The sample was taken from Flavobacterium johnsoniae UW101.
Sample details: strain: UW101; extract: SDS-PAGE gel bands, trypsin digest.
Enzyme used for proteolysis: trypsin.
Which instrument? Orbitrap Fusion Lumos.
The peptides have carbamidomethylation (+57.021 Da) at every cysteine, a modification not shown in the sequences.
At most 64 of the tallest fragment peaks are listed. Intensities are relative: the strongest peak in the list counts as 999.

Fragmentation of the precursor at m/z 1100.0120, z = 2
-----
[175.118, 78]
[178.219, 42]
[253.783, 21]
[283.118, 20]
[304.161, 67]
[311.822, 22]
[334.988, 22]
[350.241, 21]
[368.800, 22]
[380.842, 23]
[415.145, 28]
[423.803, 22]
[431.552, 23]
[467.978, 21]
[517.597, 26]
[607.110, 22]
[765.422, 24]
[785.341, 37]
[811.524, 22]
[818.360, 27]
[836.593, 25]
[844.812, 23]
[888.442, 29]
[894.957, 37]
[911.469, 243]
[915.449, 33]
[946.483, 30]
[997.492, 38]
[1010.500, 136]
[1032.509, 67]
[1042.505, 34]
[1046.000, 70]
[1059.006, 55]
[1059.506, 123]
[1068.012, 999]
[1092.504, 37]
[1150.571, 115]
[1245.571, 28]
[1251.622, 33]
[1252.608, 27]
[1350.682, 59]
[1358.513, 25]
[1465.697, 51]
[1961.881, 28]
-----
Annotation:
175.118 → y1
304.161 → y2
1150.571 → y10
1251.622 → y11
1350.682 → y12
1465.697 → y13
911.469 → y16 2+
1042.505 → y18 2+
1010.500 → y18-CH4SO 2+
415.145 → b4-CH4SO
785.341 → b7-CH4SO
1245.571 → b11-CH4SO
1068.012 → parent-CH4SO 2+
Possible identities:
1. DM[Oxidation]DTVRDVTPYVTGISEER | fairly high
Mods: oxidation on M2 | Calculated monoisotopic mass: 2198.0161 Da | Mass error: -3.0 ppm | Explained intensity: 65% | Protein match: Leucine dehydrogenase (Fjoh_2201, A5FHT8) | Protein positions: 161-179 | Protein's organism: Flavobacterium johnsoniae